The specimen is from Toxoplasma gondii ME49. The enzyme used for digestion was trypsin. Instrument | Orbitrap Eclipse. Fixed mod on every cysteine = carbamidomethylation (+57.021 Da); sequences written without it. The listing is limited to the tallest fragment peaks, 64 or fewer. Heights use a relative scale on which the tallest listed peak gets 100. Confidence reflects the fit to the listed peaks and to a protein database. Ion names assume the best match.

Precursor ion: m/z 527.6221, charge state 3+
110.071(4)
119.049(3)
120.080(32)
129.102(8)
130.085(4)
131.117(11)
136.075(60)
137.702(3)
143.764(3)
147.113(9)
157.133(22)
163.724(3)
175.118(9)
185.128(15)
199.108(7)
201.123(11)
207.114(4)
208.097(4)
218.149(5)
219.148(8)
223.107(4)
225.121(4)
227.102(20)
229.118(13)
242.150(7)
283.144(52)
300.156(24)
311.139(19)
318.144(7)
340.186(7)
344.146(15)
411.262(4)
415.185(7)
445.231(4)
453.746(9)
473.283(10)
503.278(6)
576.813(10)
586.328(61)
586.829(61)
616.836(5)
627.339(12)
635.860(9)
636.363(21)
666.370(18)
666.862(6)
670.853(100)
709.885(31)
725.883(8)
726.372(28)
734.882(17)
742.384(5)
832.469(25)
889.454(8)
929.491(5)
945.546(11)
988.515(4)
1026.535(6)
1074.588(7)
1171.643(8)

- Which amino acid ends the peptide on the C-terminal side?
  That is lysine (K).

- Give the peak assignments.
  y1 +K (147.11), y2 +A (218.15), y7 (832.47), y8 +L (945.55), y8^2 (473.28), y9 +E (1074.59), y10 +P (1171.64), y10^2 (586.33), y11^2 +V (635.86), b2 +YF (311.14), y1-H2O (129.10), y1-NH3 (130.09), y2-NH3 (201.12), y11-NH3^2 (627.34), a2 (283.14), int. PEL (340.19), immonium F (120.08), immonium Y (136.08), y10^2 M+1 (586.83)

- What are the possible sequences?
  {"YFVPELPRPYTAK": "99%"}

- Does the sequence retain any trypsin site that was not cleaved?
  Missed cleavages: none.

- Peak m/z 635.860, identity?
  It is y11^2 at m/z 635.860: the last 11 residues (VPELPRPYTAK), charge 2+.

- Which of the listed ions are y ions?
  y1, y2, y7, y8, y9, y10 and y11.